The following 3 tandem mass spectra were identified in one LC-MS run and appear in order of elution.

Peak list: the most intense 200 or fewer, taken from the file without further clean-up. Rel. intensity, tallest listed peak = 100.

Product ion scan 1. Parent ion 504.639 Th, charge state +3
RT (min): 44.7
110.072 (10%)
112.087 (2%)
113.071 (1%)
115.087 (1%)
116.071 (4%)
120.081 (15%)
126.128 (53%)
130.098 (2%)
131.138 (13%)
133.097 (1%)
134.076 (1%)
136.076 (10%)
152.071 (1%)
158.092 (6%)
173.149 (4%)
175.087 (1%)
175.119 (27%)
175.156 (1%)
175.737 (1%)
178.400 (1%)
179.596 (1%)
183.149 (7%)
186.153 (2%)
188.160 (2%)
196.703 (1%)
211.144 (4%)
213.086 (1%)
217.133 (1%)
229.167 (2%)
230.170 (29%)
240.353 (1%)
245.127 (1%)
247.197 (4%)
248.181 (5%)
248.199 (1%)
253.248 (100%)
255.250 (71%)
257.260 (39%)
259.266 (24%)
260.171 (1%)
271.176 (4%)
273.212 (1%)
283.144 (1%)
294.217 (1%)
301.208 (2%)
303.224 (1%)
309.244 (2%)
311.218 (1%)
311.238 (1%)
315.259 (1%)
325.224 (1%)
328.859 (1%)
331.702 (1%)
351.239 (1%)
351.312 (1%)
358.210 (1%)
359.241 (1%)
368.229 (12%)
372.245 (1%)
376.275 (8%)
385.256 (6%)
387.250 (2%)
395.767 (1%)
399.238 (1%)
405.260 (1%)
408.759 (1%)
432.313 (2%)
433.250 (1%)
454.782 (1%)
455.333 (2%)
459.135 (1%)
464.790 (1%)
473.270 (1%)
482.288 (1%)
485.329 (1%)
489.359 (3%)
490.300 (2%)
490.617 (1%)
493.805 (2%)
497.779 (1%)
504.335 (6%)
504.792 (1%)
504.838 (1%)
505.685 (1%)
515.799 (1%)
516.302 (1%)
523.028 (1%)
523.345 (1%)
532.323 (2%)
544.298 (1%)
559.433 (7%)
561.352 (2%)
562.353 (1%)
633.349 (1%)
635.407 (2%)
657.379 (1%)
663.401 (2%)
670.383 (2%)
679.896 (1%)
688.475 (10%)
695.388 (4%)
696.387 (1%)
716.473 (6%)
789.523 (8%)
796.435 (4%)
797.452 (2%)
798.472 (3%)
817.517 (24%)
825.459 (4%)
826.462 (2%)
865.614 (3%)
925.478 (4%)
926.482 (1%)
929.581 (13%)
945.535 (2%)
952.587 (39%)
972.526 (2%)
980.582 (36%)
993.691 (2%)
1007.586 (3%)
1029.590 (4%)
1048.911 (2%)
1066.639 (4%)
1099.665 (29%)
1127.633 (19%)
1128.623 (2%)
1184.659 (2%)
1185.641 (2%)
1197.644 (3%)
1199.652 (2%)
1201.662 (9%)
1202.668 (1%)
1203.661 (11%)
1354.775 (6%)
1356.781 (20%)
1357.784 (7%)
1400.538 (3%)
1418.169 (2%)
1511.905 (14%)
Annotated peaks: y1 +R (175.119), y3 +PL (385.256), y4 +F (532.323), y5 +Y (695.388), y6 +T (796.435), y7 +E (925.478), b1++ +[TMT6plex]-K[TMT6plex] (294.217), b2 +E (716.473), b3 +T (817.517), b4 +Y (980.582), y1-NH3 (158.092), y2-NH3 (271.176), y3-NH3 (368.229), a1 (559.433), a2 (688.475), a3 (789.523), a4 (952.587), p (1511.905), int(FPL) (358.210), Imm-R-NH3 (112.087), Imm-F (120.081), Imm-Y (136.076), cleaved tag (230.170), reporter ion (126.128), reporter ion (131.138), y5 iso1 (696.387), y7 iso1 (926.482)
Rank 1: [TMT6plex]-K[TMT6plex]ETYFPLR (high, 99%)
Theoretical neutral mass: 1510.8913 Da | Precursor neutral mass: 1510.895 Da | Order taken from the database: P6-L7

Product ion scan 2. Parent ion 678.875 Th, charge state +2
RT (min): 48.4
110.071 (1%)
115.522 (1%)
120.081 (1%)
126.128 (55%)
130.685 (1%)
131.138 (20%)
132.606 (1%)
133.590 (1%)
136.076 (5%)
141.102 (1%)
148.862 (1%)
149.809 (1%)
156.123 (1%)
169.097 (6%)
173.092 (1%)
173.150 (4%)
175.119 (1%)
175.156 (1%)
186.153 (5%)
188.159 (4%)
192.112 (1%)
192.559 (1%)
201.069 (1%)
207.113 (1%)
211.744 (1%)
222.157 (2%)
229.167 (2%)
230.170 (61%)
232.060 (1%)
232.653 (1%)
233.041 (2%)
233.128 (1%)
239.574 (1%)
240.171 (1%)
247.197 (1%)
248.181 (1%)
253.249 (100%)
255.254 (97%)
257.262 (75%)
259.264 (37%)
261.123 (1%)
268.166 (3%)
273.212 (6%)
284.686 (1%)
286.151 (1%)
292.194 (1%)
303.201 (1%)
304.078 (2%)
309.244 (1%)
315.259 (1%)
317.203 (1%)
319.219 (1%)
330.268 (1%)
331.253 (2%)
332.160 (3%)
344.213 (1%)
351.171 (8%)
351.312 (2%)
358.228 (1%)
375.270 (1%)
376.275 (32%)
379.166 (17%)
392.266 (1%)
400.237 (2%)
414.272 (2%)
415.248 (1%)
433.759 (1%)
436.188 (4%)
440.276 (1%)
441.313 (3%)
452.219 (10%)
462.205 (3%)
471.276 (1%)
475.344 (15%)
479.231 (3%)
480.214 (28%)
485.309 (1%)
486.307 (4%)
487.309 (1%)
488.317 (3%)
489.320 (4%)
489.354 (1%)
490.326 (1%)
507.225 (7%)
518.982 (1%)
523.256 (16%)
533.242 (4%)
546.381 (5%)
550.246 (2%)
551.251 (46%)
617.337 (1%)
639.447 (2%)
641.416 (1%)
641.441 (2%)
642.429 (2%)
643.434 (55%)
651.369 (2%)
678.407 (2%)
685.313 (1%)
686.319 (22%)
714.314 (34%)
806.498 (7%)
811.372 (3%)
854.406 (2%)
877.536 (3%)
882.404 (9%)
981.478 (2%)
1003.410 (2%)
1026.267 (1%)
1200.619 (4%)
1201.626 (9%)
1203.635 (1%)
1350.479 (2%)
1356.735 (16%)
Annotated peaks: y1 +K[+229.1629] (376.275), y2 +V (475.344), y3 +A (546.381), y4 +P (643.434), y5 +Y (806.498), y6 +A (877.536), b1 +[+229.1629]-C[+45.9877] (379.166), b2 +T (480.214), b3 +A (551.251), b4 +Y (714.314), b5 +P (811.372), b6 +A (882.404), b7 +V (981.478), b2-H2O (462.205), b3-H2O (533.242), a1 (351.171), a2 (452.219), a3 (523.256), a4 (686.319), a6 (854.406), p (1356.735), int(PAV) (268.166), int(AYP) (332.160), Imm-Y (136.076), cleaved tag (230.170), reporter ion (126.128), reporter ion (131.138)
Rank 1: [+229.1629]-C[+45.9877]TAYPAVK[+229.1629] (fairly high, 90%)
Precursor neutral mass: 1355.735 Da

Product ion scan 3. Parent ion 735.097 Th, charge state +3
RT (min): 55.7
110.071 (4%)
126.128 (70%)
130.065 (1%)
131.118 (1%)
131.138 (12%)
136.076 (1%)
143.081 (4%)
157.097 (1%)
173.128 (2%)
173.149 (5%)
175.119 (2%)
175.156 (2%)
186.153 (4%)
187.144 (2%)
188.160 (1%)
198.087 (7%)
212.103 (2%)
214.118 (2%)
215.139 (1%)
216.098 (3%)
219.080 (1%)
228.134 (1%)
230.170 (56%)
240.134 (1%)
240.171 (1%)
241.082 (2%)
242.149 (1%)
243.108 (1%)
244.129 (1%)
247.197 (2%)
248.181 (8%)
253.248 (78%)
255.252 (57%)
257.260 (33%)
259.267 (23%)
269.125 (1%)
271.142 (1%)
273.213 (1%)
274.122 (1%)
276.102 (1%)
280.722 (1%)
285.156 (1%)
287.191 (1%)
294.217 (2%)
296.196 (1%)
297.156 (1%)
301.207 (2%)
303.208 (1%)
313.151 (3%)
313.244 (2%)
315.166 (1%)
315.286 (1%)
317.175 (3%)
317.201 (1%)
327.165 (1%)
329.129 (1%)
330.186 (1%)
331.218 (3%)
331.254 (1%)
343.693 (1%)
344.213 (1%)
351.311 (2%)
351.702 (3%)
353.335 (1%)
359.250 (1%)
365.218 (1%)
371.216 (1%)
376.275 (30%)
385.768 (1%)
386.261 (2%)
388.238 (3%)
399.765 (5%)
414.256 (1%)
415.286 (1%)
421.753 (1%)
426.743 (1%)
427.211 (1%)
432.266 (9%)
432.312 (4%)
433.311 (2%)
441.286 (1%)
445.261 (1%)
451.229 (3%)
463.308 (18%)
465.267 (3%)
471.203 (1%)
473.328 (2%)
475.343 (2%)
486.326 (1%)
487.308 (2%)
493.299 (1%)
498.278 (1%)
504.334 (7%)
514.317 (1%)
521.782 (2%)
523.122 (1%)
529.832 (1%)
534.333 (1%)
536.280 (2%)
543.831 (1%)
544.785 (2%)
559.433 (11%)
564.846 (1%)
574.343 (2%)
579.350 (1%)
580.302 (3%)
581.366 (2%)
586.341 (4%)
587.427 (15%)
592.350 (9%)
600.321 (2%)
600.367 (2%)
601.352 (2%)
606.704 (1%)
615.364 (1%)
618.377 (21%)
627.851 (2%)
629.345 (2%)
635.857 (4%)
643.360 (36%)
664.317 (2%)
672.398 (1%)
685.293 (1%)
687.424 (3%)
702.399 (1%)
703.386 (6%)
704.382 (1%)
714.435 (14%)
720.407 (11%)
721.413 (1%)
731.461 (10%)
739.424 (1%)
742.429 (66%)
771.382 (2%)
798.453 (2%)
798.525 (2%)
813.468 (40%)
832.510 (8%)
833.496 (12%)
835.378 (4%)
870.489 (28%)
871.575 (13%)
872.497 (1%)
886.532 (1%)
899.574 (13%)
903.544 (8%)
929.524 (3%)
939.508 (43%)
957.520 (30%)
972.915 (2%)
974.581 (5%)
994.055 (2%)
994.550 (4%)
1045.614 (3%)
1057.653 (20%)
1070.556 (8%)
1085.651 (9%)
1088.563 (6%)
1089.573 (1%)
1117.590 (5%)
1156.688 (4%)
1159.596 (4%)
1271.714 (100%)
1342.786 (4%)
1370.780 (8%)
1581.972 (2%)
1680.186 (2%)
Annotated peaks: y1 +K[TMT6plex] (376.275), y2 +S (463.308), y3 +E (592.350), y4 +Q (720.407), y5 +L (833.496), y10++ (703.386), b1 +[TMT6plex]-K[TMT6plex] (587.427), b1++ (294.217), b3 +PN (798.525), b3++ (399.765), b4 +T (899.574), b5 +W (1085.651), b6 +A (1156.688), b7 +D (1271.714), b8 +V (1370.780), b9++ +L (742.429), y1-NH3 (359.250), y3-H2O (574.343), y4-H2O (702.399), y4-H2O++ (351.702), b4-H2O++ (441.286), b7-NH3++ (627.851), a1 (559.433), a4 (871.575), a5 (1057.653), a8 (1342.786), int(PNT) (313.151), int(PNTWAD) (685.293), cleaved tag (230.170), reporter ion (126.128), reporter ion (131.138), y4 iso1 (721.413)
Rank 1: [TMT6plex]-K[TMT6plex]PNTWADVLQESK[TMT6plex] (high, 99%)
Theoretical neutral mass: 2202.2617 Da | Precursor neutral mass: 2202.269 Da | Order taken from the database: P2-N3
Apparently also in the isolation window: [TMT6plex]-TTPGGVAGSMAAAATLNQK[TMT6plex]/3 at m/z 735.41, with b2 (432.266), y2 (504.334), b4 (586.341), y3 (618.377), b5 (643.360), y4 (731.461), b7 (813.468), y5 (832.510), b8 (870.489), y6 (903.544), b9 (957.520), y7 (974.581), y8 (1045.614), b10 (1088.563), b11 (1159.596)

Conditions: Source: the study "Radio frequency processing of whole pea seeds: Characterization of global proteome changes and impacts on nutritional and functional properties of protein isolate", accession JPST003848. Source species: Lathyrus oleraceus subsp. oleraceus. Sample details: material: seed protein isolate. Protease for the digest: trypsin. Which instrument? Q Exactive.